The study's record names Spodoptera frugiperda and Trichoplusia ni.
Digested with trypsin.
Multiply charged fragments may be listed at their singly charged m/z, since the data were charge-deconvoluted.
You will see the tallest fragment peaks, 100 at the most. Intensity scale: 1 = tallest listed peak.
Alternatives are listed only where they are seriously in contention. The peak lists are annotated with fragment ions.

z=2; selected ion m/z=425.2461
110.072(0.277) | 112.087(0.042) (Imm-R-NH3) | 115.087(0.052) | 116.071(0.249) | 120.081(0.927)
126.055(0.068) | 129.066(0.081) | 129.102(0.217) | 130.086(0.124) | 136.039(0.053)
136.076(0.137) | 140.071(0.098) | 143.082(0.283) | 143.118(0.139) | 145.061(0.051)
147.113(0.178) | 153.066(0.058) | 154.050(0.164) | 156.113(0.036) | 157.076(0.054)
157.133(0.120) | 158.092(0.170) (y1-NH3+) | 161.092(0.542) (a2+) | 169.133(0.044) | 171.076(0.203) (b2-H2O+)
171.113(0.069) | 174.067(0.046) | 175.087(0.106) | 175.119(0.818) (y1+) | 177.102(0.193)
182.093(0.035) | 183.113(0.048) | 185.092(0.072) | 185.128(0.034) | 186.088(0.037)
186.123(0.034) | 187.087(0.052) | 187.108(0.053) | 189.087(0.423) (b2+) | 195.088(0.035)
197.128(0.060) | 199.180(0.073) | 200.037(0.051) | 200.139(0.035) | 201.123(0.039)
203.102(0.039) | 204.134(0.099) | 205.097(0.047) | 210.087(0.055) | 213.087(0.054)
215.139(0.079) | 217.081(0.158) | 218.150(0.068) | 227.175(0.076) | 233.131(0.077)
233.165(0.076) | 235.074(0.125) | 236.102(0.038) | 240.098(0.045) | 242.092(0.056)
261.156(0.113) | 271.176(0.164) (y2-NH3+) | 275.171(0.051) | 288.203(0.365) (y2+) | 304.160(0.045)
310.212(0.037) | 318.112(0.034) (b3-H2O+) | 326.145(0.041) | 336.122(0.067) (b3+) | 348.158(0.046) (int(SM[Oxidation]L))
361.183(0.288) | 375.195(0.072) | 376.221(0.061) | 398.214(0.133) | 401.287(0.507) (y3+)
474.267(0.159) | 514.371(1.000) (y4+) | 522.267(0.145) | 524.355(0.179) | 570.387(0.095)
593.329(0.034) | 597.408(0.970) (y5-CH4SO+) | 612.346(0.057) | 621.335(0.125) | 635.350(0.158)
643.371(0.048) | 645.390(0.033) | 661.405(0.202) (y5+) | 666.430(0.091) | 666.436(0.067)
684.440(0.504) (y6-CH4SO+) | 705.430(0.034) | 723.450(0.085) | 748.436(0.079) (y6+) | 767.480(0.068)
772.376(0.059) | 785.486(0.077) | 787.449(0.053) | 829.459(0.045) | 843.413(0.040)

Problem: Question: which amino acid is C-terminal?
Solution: Arginine (R)

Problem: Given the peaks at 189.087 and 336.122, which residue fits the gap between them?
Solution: Peak-to-peak difference 147.035; matches methionine (M) with oxidation, residue mass 147.035.

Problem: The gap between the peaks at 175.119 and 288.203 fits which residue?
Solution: The interval measures 113.084 and matches leucine or isoleucine (L/I), residue mass 113.084.

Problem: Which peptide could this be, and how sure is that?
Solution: TSM[Oxidation]LILR
Confidence: 99%

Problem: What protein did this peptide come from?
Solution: COP9 signalosome complex subunit 1 (LOC118272839, A0A2H1W709, Spodoptera frugiperda), residues 436 to 442; the same sequence is also encoded elsewhere (other genes: 1).

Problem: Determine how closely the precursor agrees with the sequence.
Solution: m/z calculated: 425.2468. Resulting error: -1.6 ppm.

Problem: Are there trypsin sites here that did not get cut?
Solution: Zero missed sites.